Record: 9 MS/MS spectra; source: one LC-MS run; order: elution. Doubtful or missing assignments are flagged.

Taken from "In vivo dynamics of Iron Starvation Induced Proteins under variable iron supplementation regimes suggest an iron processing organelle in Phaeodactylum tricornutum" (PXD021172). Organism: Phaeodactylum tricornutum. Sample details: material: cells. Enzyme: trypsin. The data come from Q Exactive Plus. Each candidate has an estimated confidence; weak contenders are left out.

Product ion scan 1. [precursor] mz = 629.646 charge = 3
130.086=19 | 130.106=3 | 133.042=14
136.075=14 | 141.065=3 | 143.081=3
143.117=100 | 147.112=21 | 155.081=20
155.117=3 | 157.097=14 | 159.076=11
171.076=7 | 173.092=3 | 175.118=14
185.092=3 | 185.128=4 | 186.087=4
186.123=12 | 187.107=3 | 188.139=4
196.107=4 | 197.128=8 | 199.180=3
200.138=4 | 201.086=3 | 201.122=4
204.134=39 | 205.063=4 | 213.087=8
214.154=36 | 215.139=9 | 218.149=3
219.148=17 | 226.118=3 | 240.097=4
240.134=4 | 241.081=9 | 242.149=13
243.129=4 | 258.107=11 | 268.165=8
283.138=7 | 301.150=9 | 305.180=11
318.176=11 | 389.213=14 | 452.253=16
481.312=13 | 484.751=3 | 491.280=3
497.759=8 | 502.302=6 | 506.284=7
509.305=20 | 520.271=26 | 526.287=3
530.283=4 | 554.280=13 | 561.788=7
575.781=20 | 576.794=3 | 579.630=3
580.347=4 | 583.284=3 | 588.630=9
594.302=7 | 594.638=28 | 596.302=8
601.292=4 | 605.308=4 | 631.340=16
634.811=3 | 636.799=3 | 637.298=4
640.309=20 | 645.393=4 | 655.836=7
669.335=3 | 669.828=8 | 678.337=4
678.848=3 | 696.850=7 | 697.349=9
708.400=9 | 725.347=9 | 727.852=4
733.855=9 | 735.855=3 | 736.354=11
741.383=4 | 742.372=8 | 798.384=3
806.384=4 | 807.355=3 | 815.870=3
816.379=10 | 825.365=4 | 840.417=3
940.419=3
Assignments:
147.112 y1
218.149 y2
305.180 y3
645.393 y7
491.280 y10(2+)
655.836 y14(2+)
735.855 y15(2+)
815.870 y16(2+)
157.097 b2
130.086 y1-NH3
200.138 y2-H2O
201.122 y2-NH3
807.355 y16-NH3(2+)
133.042 immonium C(cam)
736.354 y15(2+) 13C
Putative peptide: GVVC[+57.0215]C[+57.0215]SAGNHAQGVALSAK via the M+1 peak (medium) / LAFLDFAQRSGMQMSGK (very low)
Another sequence also explains some of the peaks.

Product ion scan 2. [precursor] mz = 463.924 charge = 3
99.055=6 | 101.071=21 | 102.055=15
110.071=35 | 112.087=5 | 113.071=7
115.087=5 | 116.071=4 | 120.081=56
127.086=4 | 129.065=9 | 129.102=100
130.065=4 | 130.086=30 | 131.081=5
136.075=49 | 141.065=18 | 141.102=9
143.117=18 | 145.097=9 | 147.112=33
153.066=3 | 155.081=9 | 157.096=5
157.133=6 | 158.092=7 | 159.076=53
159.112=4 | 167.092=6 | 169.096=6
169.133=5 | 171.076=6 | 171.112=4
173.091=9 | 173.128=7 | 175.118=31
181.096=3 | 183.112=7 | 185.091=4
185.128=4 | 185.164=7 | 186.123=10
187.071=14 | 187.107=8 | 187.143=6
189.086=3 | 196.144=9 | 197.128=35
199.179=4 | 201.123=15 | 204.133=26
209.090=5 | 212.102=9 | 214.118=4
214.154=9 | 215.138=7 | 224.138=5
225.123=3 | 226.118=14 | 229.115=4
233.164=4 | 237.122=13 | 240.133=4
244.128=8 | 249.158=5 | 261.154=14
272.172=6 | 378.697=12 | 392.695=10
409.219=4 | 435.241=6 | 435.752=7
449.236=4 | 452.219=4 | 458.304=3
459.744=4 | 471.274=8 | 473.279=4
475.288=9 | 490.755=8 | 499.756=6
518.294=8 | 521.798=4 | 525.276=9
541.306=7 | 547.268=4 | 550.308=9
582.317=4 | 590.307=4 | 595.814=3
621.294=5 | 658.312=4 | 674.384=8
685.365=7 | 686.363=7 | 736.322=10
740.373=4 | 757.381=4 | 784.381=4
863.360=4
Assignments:
147.112 y1
261.154 y2
131.081 y2(2+)
475.288 y4
525.276 y9(2+)
129.102 y1-H2O
130.086 y1-NH3
244.128 y2-NH3
459.744 y8-NH3(2+)
224.138 b2-H2O
225.123 b2-NH3
590.307 b5-H2O
784.381 b7-H2O
392.695 b7-H2O(2+)
449.236 b8-H2O(2+)
499.756 b9-H2O(2+)
101.071 a1
214.154 a2
110.071 immonium H
Putative peptide: QLVNH[+15.9949]GHITINK (very low) / QLVNHGH[+15.9949]ITINK (very low)
Positional isomers that this scan does not fully resolve.

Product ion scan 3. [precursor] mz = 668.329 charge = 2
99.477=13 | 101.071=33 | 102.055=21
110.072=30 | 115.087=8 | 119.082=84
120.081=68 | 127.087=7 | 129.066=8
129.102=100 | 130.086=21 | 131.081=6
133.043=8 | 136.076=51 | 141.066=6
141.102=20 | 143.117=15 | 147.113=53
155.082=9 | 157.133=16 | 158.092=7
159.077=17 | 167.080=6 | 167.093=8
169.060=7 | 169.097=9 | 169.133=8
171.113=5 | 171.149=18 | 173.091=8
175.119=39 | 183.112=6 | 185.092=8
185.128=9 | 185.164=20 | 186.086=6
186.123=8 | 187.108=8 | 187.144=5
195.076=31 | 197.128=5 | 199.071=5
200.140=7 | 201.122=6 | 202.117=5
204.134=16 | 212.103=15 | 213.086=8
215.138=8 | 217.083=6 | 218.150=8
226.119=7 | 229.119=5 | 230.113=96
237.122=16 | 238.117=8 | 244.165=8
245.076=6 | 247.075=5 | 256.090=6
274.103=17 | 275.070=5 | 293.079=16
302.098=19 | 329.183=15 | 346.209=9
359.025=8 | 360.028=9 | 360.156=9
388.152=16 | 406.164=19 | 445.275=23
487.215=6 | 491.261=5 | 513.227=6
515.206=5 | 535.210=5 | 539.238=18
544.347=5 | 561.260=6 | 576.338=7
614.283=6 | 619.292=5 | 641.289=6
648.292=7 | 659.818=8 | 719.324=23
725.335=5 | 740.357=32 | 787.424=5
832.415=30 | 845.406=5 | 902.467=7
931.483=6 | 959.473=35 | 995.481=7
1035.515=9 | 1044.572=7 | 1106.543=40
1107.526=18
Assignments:
147.113 y1
218.150 y2
346.209 y3
445.275 y4
544.347 y5
902.467 y8
959.473 y9
1106.543 y10
230.113 b2
129.102 y1-H2O
130.086 y1-NH3
200.140 y2-H2O
201.122 y2-NH3
329.183 y3-NH3
212.103 b2-H2O
213.086 b2-NH3
360.156 b3-NH3
202.117 a2
659.818 precursor-NH3(2+)
101.071 immonium Q
102.055 immonium E
120.081 immonium F
Putative peptide: TQFGGD[+57.0215]EVVQAK (very low) / TQFGGDE[+57.0215]VVQAK (very low)
Positional isomers that this scan does not fully resolve.

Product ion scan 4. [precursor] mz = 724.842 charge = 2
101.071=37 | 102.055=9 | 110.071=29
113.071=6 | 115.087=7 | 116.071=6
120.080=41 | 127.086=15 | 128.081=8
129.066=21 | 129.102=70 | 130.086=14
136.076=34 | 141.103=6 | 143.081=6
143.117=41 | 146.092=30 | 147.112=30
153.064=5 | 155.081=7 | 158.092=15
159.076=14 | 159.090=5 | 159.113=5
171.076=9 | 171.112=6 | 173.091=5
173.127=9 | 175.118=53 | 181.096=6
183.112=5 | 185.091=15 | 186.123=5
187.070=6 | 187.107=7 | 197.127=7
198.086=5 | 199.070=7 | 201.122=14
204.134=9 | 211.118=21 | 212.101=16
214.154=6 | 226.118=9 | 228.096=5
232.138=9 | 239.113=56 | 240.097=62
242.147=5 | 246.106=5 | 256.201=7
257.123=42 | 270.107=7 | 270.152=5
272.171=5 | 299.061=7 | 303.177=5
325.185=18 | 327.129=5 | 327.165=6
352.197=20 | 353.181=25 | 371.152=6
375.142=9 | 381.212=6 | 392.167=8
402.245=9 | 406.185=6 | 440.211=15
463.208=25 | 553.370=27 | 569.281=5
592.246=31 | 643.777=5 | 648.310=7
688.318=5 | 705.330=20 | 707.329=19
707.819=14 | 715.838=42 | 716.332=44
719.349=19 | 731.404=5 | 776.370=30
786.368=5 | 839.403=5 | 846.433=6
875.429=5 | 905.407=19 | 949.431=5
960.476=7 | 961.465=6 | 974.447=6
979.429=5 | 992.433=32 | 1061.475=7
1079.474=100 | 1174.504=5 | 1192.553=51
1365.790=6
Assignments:
175.118 y1
406.185 y3
592.246 y4
705.330 y5
776.370 y6
905.407 y7
992.433 y8
1079.474 y9
1192.553 y10
257.123 b2
158.092 y1-NH3
1061.475 y9-H2O
239.113 b2-H2O
240.097 b2-NH3
352.197 b3-H2O
353.181 b3-NH3
440.211 b4-NH3
101.071 a1
715.838 precursor-H2O(2+)
716.332 precursor-NH3(2+)
173.127 internal IS-CO
183.112 internal IS-H2O
201.122 internal IS
214.154 internal QI-CO
242.147 internal QI
102.055 immonium E
Putative peptide: QQISSEALE[+57.0215]AC[+57.0215]R (low)

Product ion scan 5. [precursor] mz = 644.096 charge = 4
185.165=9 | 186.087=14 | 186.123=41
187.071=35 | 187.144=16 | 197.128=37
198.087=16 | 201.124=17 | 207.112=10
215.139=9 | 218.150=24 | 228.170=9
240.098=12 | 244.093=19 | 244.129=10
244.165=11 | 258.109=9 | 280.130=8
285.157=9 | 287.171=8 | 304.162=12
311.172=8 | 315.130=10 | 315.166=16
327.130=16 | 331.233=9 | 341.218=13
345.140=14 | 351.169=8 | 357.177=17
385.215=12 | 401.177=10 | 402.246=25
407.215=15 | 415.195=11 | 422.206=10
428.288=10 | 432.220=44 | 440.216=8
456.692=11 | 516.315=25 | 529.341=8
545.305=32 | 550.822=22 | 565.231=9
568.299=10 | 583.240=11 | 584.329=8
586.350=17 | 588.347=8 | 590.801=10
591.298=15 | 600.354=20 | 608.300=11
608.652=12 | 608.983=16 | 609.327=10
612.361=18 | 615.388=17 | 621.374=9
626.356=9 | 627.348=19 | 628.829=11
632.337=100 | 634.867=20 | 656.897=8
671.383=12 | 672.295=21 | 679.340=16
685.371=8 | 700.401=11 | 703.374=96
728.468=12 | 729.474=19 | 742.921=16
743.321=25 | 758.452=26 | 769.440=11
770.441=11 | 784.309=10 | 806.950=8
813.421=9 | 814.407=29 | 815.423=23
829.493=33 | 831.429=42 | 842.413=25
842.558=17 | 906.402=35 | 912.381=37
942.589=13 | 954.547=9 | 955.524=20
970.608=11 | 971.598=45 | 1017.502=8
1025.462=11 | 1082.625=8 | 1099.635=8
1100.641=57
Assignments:
304.162 y2
432.220 y3
545.305 y4
632.337 y5
703.374 y6
831.429 y7
1017.502 y9
815.423 y23(3+)
228.170 b2
428.288 b4
1100.641 b10
550.822 b10(2+)
600.354 b11(2+)
656.897 b12(2+)
742.921 b14(2+)
806.950 b16(2+)
415.195 y3-NH3
813.421 y7-H2O
814.407 y7-NH3
407.215 y7-H2O(2+)
1082.625 b10-H2O
769.440 b15-H2O(2+)
186.087 internal GAG
240.098 internal AGE-H2O
244.093 internal DGA
258.109 internal AGE
315.130 internal GEQ
327.130 internal NET-H2O
345.140 internal NET
357.177 internal LDGA
Putative peptide: KVTVTKNETVVLDGAGEQASIQER via the M+1 peak (high)
Bonds covered: 15 of 23
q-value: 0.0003
From protein: Mitochondria-targeted chaperonin (CPN60_1, B7FQ72)
Order not fixed by the main ion series: T3-V4, T5-V10, D13-G14, E23-R24

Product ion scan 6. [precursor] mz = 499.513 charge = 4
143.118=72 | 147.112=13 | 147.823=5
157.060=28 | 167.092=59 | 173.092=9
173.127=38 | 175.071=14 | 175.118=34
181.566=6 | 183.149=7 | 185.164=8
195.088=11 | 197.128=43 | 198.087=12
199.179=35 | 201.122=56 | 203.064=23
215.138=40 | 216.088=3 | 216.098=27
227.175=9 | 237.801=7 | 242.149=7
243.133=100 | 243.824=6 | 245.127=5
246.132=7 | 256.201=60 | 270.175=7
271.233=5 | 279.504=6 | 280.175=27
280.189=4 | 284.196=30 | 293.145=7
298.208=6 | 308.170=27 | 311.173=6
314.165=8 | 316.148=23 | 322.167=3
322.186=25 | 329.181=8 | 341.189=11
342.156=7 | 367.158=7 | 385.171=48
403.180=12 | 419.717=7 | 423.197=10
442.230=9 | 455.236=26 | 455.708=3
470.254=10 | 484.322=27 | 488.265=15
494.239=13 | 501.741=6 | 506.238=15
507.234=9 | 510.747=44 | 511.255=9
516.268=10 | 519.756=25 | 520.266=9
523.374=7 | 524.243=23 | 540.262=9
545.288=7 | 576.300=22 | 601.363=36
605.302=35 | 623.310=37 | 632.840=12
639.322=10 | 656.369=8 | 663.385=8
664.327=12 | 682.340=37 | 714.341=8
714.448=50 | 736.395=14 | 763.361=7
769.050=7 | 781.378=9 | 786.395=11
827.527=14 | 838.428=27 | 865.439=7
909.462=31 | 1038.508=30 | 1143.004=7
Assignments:
147.112 y1
341.189 y3
488.265 y4
682.340 y5
838.428 y7
419.717 y7(2+)
909.462 y8
455.236 y8(2+)
1038.508 y9
519.756 y9(2+)
576.300 y10(2+)
632.840 y11(2+)
203.064 b2
316.148 b3
403.180 b4
516.268 b5
510.747 y9-H2O(2+)
385.171 b4-H2O
175.071 a2
329.181 internal LSQ
342.156 internal FGH
Putative peptide: SDISLSQLLEAGVH[+57.0215]FGHK (low) / SDISLSQLLEAGVHFGH[+57.0215]K (very low)
Positional isomers that this scan does not fully resolve.

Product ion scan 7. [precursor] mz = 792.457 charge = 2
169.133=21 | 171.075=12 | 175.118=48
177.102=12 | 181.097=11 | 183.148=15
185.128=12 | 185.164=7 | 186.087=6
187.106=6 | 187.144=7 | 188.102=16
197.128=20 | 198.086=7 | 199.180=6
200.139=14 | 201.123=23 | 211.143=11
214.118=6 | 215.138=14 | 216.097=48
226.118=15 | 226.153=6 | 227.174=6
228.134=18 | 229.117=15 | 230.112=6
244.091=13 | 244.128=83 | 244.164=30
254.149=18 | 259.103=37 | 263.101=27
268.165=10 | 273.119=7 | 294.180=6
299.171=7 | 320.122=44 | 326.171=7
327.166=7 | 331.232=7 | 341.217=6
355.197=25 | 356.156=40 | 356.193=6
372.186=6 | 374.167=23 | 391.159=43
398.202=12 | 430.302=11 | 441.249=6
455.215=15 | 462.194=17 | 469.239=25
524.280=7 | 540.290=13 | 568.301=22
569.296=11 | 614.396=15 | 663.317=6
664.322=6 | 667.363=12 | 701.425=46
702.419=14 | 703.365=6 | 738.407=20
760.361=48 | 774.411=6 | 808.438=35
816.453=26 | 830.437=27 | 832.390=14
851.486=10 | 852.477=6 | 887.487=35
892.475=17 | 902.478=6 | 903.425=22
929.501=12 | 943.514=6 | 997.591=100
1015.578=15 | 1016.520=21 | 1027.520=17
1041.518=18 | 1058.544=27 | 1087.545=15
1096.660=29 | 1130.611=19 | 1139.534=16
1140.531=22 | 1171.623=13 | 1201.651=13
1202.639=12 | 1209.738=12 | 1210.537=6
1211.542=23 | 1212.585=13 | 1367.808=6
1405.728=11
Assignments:
331.232 y3
430.302 y4
997.591 y9
1096.660 y10
1209.738 y11
1367.808 y13
216.097 b2
273.119 b3
374.167 b4
198.086 b2-H2O
356.156 b4-H2O
469.239 b5-H2O
568.301 b6-H2O
569.296 b6-NH3
188.102 a2
326.171 internal PLD
455.215 internal PLDE
667.363 internal PLDELV
Putative peptide: NTGTIVPLDELVALK via the M+1 peak (high)
Bonds covered: 7 of 14
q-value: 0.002
From protein: serine C-palmitoyltransferase (PHATR_41807, B5Y5K0)
Order not fixed by the main ion series: N1-T2, P7-L11, A13-K15

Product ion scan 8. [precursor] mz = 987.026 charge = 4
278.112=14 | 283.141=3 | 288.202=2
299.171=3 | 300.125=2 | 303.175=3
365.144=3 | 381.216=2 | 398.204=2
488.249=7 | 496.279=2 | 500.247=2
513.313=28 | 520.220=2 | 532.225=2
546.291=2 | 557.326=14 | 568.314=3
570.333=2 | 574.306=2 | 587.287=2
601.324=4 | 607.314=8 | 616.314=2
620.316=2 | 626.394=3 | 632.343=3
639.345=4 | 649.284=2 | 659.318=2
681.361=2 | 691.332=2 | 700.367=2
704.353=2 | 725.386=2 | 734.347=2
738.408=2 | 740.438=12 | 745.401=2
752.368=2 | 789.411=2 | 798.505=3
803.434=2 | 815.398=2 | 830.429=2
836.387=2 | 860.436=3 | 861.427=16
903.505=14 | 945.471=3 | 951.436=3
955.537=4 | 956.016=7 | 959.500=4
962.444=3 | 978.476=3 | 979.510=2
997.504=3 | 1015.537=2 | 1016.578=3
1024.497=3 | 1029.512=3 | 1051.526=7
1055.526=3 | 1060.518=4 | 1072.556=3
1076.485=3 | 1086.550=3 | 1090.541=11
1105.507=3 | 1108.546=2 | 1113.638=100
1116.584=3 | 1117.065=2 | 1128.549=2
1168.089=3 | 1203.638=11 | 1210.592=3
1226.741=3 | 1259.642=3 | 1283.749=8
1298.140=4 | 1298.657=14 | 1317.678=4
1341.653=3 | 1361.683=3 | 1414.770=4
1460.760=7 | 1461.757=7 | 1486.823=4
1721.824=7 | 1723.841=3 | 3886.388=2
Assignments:
288.202 y2
513.313 y4
626.394 y5
740.438 y6
903.505 y7
1016.578 y8
1113.638 y9
557.326 y9(2+)
1226.741 y10
1283.749 y11
1414.770 y12
607.314 b5
803.434 b7
1090.541 b10
1203.638 b11
1361.683 b13
681.361 b13(2+)
1460.760 b14
1721.824 b16
861.427 b16(2+)
945.471 b18(2+)
1116.584 b21(2+)
496.279 y4-NH3
1015.537 b9-H2O
1072.556 b10-H2O
1051.526 b20-NH3(2+)
278.112 internal YN
299.171 internal QVA
398.204 internal PATQ
488.249 internal PLYN
639.345 internal PATQLQ
1461.757 b14 13C
Putative peptide: LQVEHPVTEGITGVNM[+15.9949]PATQLQVAMGIPLYNIPQIR via the M+1 peak (fairly high) / LQVEHPVTEGITGVNM[+15.9949]PATQ[+0.9840]LQVAMGIPLYNIPQIR (very low)
Deamidation and a 13C precursor both add about 1 Da.
Bonds covered: 19 of 35
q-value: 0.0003
From protein: Acetyl-coa carboxylase (ACC1, B7G7S4)
Order not fixed by the main ion series: L1-H5, P6-V7, T8-G10, T12-G13, N15-M16, P17-A18, T19-L21, Q22-A24, P33-Q34, I35-R36

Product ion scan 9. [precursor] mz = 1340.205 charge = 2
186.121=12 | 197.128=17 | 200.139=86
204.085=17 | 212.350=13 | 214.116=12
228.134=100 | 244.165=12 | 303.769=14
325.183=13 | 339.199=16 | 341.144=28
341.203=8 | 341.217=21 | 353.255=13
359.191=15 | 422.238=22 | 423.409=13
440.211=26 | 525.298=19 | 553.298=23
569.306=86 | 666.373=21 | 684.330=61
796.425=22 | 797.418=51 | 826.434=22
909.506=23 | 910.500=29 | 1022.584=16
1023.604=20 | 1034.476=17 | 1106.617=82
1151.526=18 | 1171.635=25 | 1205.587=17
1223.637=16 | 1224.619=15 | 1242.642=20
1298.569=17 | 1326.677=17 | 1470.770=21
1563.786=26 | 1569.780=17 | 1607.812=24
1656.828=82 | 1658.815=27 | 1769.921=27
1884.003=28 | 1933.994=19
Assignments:
422.238 y4
569.306 y5
684.330 y6
797.418 y7
910.500 y8
1106.617 y10
1569.780 y14
1656.828 y15
1769.921 y16
796.425 b7
909.506 b8
1022.584 b9
200.139 y2-H2O
339.199 b3-H2O
826.434 b15-H2O(2+)
197.128 internal PV
214.116 internal NV
341.144 internal PEN
440.211 internal PENV
553.298 internal PENVL
Putative peptide: DLKPENVLISNEGYPVIIDFGFAK via the M+1 peak (fairly high)
Bonds covered: 10 of 23
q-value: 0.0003
From protein: Protein kinase domain-containing protein (PTTT1_LOCUS46688, A0A8J9SVI8)
Order not fixed by the main ion series: D1-V7, N11-Y14, P15-V16, G21-K24